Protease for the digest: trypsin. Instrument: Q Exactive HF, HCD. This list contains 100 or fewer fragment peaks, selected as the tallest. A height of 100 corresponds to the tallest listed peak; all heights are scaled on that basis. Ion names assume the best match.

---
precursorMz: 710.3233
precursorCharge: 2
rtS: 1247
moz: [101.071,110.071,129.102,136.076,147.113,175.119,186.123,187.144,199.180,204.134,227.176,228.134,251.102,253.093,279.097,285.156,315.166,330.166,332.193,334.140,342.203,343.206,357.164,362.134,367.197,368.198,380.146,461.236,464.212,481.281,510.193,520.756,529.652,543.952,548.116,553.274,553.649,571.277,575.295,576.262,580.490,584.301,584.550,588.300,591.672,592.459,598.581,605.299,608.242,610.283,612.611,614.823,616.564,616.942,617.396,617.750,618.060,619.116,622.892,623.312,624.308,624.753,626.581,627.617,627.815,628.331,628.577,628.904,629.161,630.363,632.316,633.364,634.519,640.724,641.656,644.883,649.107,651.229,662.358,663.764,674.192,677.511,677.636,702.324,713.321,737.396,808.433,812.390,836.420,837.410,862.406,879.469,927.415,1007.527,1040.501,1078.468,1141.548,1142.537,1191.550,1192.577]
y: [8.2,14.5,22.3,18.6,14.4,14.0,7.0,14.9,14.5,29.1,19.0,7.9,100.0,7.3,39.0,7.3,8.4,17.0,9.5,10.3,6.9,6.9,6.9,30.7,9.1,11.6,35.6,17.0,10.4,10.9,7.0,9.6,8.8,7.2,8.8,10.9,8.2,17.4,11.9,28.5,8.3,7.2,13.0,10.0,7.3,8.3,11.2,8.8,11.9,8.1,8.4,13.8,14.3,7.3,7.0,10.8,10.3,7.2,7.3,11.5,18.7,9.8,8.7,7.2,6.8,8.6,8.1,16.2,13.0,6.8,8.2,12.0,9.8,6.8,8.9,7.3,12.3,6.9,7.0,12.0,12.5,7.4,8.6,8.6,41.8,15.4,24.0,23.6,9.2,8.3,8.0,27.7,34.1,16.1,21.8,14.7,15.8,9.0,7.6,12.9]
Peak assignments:
101.071 → imm(Q)
110.071 → imm(H)
129.102 → y1-H2O
136.076 → imm(Y)
147.113 → y1
186.123 → y2-H2O
204.134 → y2
251.102 → a2
279.097 → b2
315.166 → y3-NH3
330.166 → int(TLD)
332.193 → y3
357.164 → y6 2+
362.134 → b3-H2O
380.146 → b3
461.236 → y4
464.212 → y8 2+
510.193 → int(HDEQ)
520.756 → y9 2+
571.277 → y10 2+
576.262 → y5
713.321 → y6
812.390 → y7
927.415 → y8
1040.501 → y9
1141.548 → y10
Call: DYTLDVHDEQGK
Conf.: confident
Modifications: none
Elemental formula: C60H90N16O24
Monoisotopic mass: 1418.6314 Da
Mass error: +0.5 ppm
Matched intensity: 43%
Cleavages seen: 10 of 11
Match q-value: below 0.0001
Precursor neutral mass: 1418.632 Da
Order not shown by the fragments: D1-Y2